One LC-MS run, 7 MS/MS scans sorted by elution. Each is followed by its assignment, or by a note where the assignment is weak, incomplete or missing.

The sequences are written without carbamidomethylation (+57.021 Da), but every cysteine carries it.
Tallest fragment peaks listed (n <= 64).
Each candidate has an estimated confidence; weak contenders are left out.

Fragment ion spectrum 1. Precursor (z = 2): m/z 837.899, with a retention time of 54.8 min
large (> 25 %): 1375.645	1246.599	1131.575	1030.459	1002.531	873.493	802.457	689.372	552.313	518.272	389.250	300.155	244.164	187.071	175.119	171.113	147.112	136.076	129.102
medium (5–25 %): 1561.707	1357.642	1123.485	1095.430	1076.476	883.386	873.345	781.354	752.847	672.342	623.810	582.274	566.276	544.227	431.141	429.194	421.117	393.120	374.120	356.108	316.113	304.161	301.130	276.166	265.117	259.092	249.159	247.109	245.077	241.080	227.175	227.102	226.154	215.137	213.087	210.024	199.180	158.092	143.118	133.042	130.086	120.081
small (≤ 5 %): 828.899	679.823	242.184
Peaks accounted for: immonium Y at 136.076; a2 at 143.118; y1-NH3 at 158.092; b2 at 171.113; y1 at 175.119; GE internal at 187.071; LT internal at 215.137; EE-H2O internal at 241.080; ED internal at 245.077; EE internal at 259.092; y2 at 276.166; b3 at 300.155; HY internal at 301.130; GEE internal at 316.113; EED-H2O internal at 356.108; EED internal at 374.120; y3 at 389.250; b4 at 429.194; GEED internal at 431.141; b5 at 544.227; y4 at 552.313; y10++ at 623.810; y5-NH3 at 672.342; y5 at 689.372; y12++ at 752.847; y13++ at 781.354; y6 at 802.457; parent-H2O++ at 828.899; b8 at 873.345; y7 at 873.493; y8 at 1002.531; b10 at 1123.485; y9 at 1131.575; y10 at 1246.599; y11-H2O at 1357.642; y11 at 1375.645; y13 at 1561.707
Top candidate: LGEEDEEALHYLTR, 99%
Theoretical neutral mass: 1673.7897 Da | Intensity explained: 68% | Taxon: Homo sapiens

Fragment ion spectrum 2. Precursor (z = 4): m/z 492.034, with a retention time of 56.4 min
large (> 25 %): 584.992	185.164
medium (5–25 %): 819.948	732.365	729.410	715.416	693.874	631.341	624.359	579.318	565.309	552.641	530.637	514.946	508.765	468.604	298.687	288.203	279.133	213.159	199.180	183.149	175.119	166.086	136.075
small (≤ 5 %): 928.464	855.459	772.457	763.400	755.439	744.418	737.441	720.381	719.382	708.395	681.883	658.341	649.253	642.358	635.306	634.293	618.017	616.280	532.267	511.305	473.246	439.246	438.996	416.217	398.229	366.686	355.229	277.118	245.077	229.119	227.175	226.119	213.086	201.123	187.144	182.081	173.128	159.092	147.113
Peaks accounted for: immonium Y at 136.075; immonium W at 159.092; y1 at 182.081; a2 at 185.164; b2 at 213.159; y2 at 279.133; y6++ at 366.686; y15++++ at 438.996; y15++++ M+1 at 439.246; y8++ at 473.246; y9++ at 508.765; y13+++ at 514.946; y14+++ at 552.641; y10++ at 565.309; y15+++ at 584.992; y16+++ at 618.017; PLRAW internal at 624.359; y11++ at 658.341; y6 at 732.365; PLRAWL internal at 737.441; y13-NH3++ at 763.400; y14-NH3++ at 819.948; y8-NH3 at 928.464
Top candidate: LVPLRAWLAGRPERAPY, 99%
Theoretical neutral mass: 1964.1108 Da | Intensity explained: 61% | Taxon: Homo sapiens

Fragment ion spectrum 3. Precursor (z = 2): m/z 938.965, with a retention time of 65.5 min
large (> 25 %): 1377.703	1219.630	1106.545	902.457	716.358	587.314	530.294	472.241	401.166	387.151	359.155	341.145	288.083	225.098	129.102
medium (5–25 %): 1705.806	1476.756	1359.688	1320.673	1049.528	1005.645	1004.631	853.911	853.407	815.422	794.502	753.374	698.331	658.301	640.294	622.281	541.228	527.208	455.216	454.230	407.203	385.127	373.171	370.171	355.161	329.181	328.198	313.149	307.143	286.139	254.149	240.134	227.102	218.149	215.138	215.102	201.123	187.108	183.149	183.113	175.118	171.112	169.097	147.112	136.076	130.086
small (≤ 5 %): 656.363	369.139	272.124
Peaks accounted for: y1-H2O at 129.102; y1-NH3 at 130.086; y1 at 147.112; SV-H2O internal at 169.097; b2 at 171.112; SV internal at 187.108; y2-NH3 at 201.123; DV internal at 215.102; TL internal at 215.138; y2 at 218.149; DVG internal at 272.124; b3 at 286.139; GDD internal at 288.083; PSQ internal at 313.149; y3-H2O at 328.198; y3-NH3 at 329.181; GPSQ internal at 370.171; a4 at 373.171; GDDV internal at 387.151; b4 at 401.166; y5 at 530.294; y6 at 587.314; b7-H2O at 640.294; b7 at 658.301; y7 at 716.358; b8-H2O at 753.374; y8 at 815.422; y17++ at 853.911; y9 at 902.457; y10 at 1049.528; y11 at 1106.545; y12 at 1219.630; y13 at 1320.673; y14-H2O at 1359.688; y14 at 1377.703; y15 at 1476.756
Top candidate: IGDDVGTLGFSVEGPSQAK, 99%
Theoretical neutral mass: 1875.9214 Da | Intensity explained: 70% | Taxon: Homo sapiens

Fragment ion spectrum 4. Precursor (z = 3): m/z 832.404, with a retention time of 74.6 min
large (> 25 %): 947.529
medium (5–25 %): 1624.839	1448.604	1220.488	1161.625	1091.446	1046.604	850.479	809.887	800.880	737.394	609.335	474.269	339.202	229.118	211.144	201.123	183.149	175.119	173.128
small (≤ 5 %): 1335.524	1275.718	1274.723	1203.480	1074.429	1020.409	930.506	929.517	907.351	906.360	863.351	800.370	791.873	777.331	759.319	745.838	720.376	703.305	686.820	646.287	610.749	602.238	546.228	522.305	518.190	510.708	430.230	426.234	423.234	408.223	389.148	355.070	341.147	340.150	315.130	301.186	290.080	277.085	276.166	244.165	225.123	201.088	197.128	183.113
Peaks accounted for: y1 at 175.119; PI-CO internal at 183.149; VP internal at 197.128; AE internal at 201.088; a2 at 201.123; PI internal at 211.144; b2 at 229.118; y2 at 276.166; CE internal at 290.080; b5-NH3++ at 315.130; PIQ internal at 339.202; b3 at 389.148; y3 at 423.234; PIQS internal at 426.234; y8++ at 474.269; b8++ at 510.708; b4 at 518.190; y4 at 522.305; b9++ at 546.228; b10-NH3++ at 602.238; y5 at 609.335; b10++ at 610.749; b5 at 646.287; y6 at 737.394; b6-H2O at 759.319; b6 at 777.331; y7 at 850.479; b7 at 906.360; y8-H2O at 929.517; y8-NH3 at 930.506; y8 at 947.529; b8 at 1020.409; y9 at 1046.604; b9-NH3 at 1074.429; b9 at 1091.446; y10 at 1161.625; b10 at 1220.488; b12 at 1448.604
Top candidate: IDCEKMENAELDVPIQSVFTR isolated at M+1, 90%
Theoretical neutral mass: 2493.1880 Da | Intensity explained: 78% | Taxon: Homo sapiens

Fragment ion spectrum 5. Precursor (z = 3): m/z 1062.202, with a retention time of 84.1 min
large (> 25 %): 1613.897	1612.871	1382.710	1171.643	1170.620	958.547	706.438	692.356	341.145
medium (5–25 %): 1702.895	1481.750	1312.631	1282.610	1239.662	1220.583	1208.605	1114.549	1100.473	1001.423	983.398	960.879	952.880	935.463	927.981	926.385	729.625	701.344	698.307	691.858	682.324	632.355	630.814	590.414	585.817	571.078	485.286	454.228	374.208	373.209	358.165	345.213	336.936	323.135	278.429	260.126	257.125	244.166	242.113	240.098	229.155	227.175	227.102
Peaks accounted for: b2-NH3 at 240.098; b2 at 257.125; b3-NH3 at 341.145; PLY internal at 374.208; b4-NH3 at 454.228; y4 at 485.286; y10++ at 585.817; y5 at 632.355; y12++ at 691.858; y12++ M+1 at 692.356; b6-NH3 at 698.307; y16++ at 927.981; y8 at 958.547; y10 at 1170.620; y12 at 1382.710; y13 at 1481.750
Top candidate: QQTIEDLEVASDPLYVPDPDPTKFPVNR isolated at M+1, 90%
Theoretical neutral mass: 3182.5772 Da | Intensity explained: 48% | Taxon: Homo sapiens

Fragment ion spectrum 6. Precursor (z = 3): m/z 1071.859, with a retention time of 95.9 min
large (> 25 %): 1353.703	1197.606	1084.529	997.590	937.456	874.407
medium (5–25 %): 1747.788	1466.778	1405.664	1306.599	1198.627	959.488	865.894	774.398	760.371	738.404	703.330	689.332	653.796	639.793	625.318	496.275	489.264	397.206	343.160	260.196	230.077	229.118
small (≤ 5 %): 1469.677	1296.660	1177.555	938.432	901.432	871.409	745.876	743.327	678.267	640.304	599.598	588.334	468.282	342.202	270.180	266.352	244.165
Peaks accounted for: b2 at 229.118; DN internal at 230.077; y2 at 260.196; IGV internal at 270.180; b3 at 343.160; y4 at 489.264; y5 at 588.334; b10++ at 653.796; b11++ at 703.330; y7 at 774.398; b14-NH3++ at 865.894; b14++ at 874.407; y8 at 937.456; y9 at 1084.529; y10 at 1197.606; y11 at 1296.660; b10 at 1306.599; y12 at 1353.703; b11 at 1405.664; y13 at 1466.778; b14 at 1747.788
Top candidate: LDNEKEREEYVLNDIGVIFYGEVNDIK, 90%
Theoretical neutral mass: 3212.5877 Da | Intensity explained: 53% | Taxon: Homo sapiens

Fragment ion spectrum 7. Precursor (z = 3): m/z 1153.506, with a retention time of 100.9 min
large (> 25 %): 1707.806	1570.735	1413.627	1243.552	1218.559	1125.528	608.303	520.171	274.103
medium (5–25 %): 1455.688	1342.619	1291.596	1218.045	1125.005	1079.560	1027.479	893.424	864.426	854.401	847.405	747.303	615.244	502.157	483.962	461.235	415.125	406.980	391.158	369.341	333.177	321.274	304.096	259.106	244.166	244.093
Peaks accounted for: NE internal at 244.093; b3 at 274.103; GMD internal at 304.096; y3 at 333.177; NEF internal at 391.158; y4 at 461.235; b5-H2O at 502.157; b5 at 520.171; y5 at 608.303; b6-H2O at 615.244; b7 at 747.303; y7-NH3 at 847.405; y14++ at 854.401; y7 at 864.426; y8 at 1027.479; y19++ at 1125.528; y21++ at 1218.559; y10 at 1243.552; y11 at 1342.619; y24++ at 1413.627; y12 at 1455.688; y13 at 1570.735; y14 at 1707.806
Top candidate: SEGMDINEFGEAEN[Deamidated]NIHDLVSEYQQFQDAK, 30%; else SEGMDINEFGEAENNIHDLVSEYQQFQDAK isolated at M+1, 25%; else SEGMDIN[Deamidated]EFGEAENNIHDLVSEYQQFQDAK, 20%; else SEGMDINEFGEAENN[Deamidated]IHDLVSEYQQFQDAK, 20%
Taxon: Homo sapiens

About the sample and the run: Organism: Homo sapiens. Conditions of this sample: clinical group: rheumatoid arthritis; material: CD8+ T cells; method: LC-MS/MS Q Exactive. Fragmented by HCD.